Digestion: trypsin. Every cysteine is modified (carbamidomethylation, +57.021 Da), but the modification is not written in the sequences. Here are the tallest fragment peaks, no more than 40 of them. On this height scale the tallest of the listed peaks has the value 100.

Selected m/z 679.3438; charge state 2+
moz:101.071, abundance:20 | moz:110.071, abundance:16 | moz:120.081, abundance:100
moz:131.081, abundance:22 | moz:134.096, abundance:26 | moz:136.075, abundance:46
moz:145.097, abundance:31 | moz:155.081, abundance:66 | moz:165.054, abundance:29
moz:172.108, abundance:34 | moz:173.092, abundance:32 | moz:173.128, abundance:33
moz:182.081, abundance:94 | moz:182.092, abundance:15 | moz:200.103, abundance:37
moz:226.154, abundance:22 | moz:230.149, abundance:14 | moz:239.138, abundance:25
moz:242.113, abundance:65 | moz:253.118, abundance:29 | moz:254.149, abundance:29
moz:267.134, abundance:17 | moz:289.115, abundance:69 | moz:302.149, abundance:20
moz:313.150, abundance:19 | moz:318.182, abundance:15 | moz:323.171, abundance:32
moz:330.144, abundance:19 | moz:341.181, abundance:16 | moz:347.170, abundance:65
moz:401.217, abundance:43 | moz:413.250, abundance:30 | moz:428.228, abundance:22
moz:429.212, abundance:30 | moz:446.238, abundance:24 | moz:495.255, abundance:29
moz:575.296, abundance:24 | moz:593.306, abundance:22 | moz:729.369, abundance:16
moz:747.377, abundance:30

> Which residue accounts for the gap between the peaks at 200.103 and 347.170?
The residue matching the gap of 147.067 is phenylalanine (F), residue mass 147.068.

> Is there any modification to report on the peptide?
No modifications to list.

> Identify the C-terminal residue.
Y, tyrosine.

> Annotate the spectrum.
182.081 = y1, 253.118 = y2, 200.103 = b2, 347.170 = b3, 446.238 = b4, 593.306 = b5, 747.377 = b7, 182.092 = b2-18, 330.144 = b3-17, 428.228 = b4-18, 429.212 = b4-17, 575.296 = b5-18, 729.369 = b7-18, 101.071 = a1, 172.108 = a2, 145.097 = internal-AT-28, 155.081 = internal-PG, 173.092 = internal-AT, 254.149 = internal-PGV, 302.149 = internal-FPG, 318.182 = internal-AFV, 341.181 = internal-PGVS, 401.217 = internal-VFPG, 120.081 = immonium F, 136.075 = immonium Y

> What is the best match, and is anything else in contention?
QAFVFPGVSATAY
How sure: very strong, 99%